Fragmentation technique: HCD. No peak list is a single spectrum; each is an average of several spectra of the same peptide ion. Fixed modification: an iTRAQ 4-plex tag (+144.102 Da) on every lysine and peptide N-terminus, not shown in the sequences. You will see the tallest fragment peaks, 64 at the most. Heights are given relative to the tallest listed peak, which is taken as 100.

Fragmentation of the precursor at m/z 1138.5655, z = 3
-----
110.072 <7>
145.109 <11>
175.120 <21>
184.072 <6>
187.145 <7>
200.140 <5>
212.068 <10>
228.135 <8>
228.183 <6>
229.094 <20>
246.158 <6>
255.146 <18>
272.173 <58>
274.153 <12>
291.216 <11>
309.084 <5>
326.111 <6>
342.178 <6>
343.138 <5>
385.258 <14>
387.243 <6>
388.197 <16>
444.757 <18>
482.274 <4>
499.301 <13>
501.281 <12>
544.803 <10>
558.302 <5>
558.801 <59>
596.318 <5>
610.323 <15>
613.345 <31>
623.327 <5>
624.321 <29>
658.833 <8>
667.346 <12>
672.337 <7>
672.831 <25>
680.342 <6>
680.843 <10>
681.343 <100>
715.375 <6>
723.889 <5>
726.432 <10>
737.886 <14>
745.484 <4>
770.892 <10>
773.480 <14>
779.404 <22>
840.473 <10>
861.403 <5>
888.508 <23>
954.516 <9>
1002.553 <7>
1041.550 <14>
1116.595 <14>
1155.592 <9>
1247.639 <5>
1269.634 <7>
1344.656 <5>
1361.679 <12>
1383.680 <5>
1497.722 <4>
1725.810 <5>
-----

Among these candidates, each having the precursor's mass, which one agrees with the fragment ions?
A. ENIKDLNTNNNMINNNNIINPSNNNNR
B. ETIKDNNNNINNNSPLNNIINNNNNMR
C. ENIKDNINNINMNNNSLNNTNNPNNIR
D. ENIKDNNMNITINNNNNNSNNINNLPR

Answer D: ENIKDNNMNITINNNNNNSNNINNLPR.

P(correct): 99%
Assignments:
  175.120 y1
  272.173 y2
  385.258 y3
  499.301 y4
  613.345 y5
  726.432 y6
  840.473 y7
  954.516 y8
  1041.550 y9
  1155.592 y10
  1269.634 y11
  1383.680 y12
  1497.722 y13
  1725.810 y15
  274.153 b1
  388.197 b2
  501.281 b3
  773.480 b4
  387.243 b4²⁺
  888.508 b5
  444.757 b5²⁺
  1002.553 b6
  1116.595 b7
  558.801 b7²⁺
  1247.639 b8
  624.321 b8²⁺
  1361.679 b9
  681.343 b9²⁺
  737.886 b10²⁺
  255.146 y2-NH3
  482.274 y4-NH3
  596.318 y5-NH3
  672.337 b9-H2O²⁺
  672.831 b9-NH3²⁺
  779.404 b11-H2O²⁺
  246.158 a1
  745.484 a4
  200.140 int. NI-CO
  228.135 int. NI
  229.094 int. NN
  342.178 int. INN
  343.138 int. NNN
  145.109 intact tag